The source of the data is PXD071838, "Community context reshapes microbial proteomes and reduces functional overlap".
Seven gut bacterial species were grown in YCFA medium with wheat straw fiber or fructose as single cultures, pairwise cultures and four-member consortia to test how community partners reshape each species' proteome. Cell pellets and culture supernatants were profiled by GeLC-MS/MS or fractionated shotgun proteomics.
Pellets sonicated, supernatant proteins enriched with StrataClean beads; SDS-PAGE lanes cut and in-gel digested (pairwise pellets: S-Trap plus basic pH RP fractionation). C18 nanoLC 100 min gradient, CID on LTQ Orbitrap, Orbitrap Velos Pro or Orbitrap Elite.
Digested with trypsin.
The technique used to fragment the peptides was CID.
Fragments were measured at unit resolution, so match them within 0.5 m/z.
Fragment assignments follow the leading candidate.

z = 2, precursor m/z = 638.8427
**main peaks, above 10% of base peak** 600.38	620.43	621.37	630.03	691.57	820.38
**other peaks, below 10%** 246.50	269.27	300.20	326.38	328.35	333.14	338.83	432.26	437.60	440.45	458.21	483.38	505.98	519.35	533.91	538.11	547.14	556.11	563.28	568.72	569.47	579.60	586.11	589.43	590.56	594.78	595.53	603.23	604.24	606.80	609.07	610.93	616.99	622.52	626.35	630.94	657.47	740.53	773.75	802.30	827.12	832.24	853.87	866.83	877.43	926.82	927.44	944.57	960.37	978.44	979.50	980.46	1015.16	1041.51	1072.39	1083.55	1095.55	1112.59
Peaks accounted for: 333.14 -> y3, 432.26 -> y4, 519.35 -> y5, 620.43 -> y6, 630.03 -> precursor-H2O²⁺, 657.47 -> b7, 691.57 -> y7, 820.38 -> y8, 877.43 -> y9, 927.44 -> b10-NH3, 944.57 -> b10, 978.44 -> y10, 979.50 -> y10 M+1, 1112.59 -> b12-H2O
Match: ALNTGEATSVSVK 0.99
PTMs: none | Molecular formula: C53H93N15O21 | Calculated monoisotopic mass: 1275.6670 Da | Share of listed intensity explained: 45% | Bond coverage: 8 of 12 | Source protein: Glutamate synthase (Ferredoxin) (SAMN02745229_03895, A0A1M6FDK2) | Residues: 1243-1255 | Observed mass: 1275.671 Da | Order not fixed by the main ion series: A1-N3, S11-K13